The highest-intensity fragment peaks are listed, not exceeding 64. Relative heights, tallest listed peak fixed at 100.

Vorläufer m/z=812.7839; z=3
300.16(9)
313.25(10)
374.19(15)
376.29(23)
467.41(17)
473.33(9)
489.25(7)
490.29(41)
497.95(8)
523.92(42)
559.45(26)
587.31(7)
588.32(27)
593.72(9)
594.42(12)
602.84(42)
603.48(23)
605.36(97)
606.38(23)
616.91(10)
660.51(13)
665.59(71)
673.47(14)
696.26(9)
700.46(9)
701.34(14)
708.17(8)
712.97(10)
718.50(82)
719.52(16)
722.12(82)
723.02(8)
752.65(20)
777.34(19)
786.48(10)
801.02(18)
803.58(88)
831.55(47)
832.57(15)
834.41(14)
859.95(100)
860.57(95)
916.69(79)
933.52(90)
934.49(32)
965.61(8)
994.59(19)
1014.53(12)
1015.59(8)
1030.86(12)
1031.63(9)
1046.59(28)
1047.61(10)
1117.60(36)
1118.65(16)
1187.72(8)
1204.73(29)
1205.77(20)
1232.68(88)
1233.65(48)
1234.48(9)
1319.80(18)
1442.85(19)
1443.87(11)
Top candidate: (+229.16)-EGFDVGVIADPLYILDNK(+229.16)
ID confidence: 0.99
Competing matches: none
Modifications: a TMT 6/10/11-plex tag on the N-terminus and a TMT 6/10/11-plex tag on K18
Formula: C107[13C]8H180N22[15N]2O33
Mass error: -2.3 ppm
Share of listed intensity explained: 83%
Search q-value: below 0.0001
Protein's organism: Rattus norvegicus
Measured neutral mass: 2435.330 Da
Fragment assignments: 376.29 (y1), 467.41 (b7++), 473.33 (y2-NH3), 490.29 (y2), 497.95 (y6++), 523.92 (b8++), 559.45 (b9++), 587.31 (y3-H2O), 588.32 (y3-NH3), 602.84 (y8++), 605.36 (y3), 606.38 (y3 iso1), 616.91 (b10++), 660.51 (y9++), 665.59 (b11++), 696.26 (y10++), 700.46 (y4-H2O), 712.97 (b12-H2O++), 718.50 (y4), 719.52 (y4 iso1), 722.12 (b12++), 752.65 (y11++), 777.34 (b5), 803.58 (b13++), 831.55 (y5), 832.57 (y5 iso1), 834.41 (b6), 859.95 (b14++), 916.69 (b15++), 933.52 (b7), 934.49 (b7 iso1), 994.59 (y6), 1046.59 (b8), 1047.61 (b8 iso1), 1117.60 (b9), 1118.65 (b9 iso1), 1187.72 (y8-NH3), 1204.73 (y8), 1205.77 (y8 iso1), 1232.68 (b10), 1233.65 (b10 iso1), 1319.80 (y9), 1442.85 (b12), 1443.87 (b12 iso1)

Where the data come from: Sampled organism(s): Rattus norvegicus. Recorded for this sample: strain: Han Wistar (RjHan:WI); time: 12 weeks on diet; diet: CDAA and CSAA animals mixed in one TMT plex. The digesting enzyme was trypsin. How were the spectra acquired? On Orbitrap Fusion Lumos, using CID. Fragment tolerance: 0.5 m/z.